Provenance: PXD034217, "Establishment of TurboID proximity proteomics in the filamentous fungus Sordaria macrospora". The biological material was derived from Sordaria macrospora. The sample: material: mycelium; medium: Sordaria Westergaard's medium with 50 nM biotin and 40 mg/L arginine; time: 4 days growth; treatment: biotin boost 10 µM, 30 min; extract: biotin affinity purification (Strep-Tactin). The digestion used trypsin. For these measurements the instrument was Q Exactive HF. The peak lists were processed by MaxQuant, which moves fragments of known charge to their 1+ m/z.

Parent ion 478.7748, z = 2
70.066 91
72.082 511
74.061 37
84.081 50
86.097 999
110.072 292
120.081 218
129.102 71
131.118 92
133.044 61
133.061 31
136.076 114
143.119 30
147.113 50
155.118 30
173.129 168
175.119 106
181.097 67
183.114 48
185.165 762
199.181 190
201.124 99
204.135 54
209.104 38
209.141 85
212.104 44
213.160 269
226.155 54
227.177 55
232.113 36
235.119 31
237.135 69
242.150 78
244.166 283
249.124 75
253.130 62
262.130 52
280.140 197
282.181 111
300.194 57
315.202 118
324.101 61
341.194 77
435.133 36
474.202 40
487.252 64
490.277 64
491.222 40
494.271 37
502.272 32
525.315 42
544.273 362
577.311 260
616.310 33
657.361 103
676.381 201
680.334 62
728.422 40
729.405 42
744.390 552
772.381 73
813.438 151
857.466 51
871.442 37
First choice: VLSIGGDAPK
Chance of being right: 99%
Other candidates: -
Molecular formula: C42H73N11O14
Precursor error: +1.3 ppm
Share of listed intensity explained: 58%
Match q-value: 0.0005
Species: Sordaria macrospora
Residues whose order the peaks leave open: V1-L2, G6-D7
Matched peaks: 147.113 y(1), 244.166 y(2), 315.202 y(3), 487.252 y(5), 544.273 y(6), 657.361 y(7), 744.390 y(8), 213.160 b(2), 300.194 b(3), 129.102 y(1)-H2O, 226.155 y(2)-H2O, 282.181 b(3)-H2O, 185.165 a(2), 173.129 internal LS-CO, 183.114 internal LS-H2O, 201.124 internal LS, 70.066 P immonium, 72.082 V immonium, 84.081 K-NH3 immonium, 86.097 L/I immonium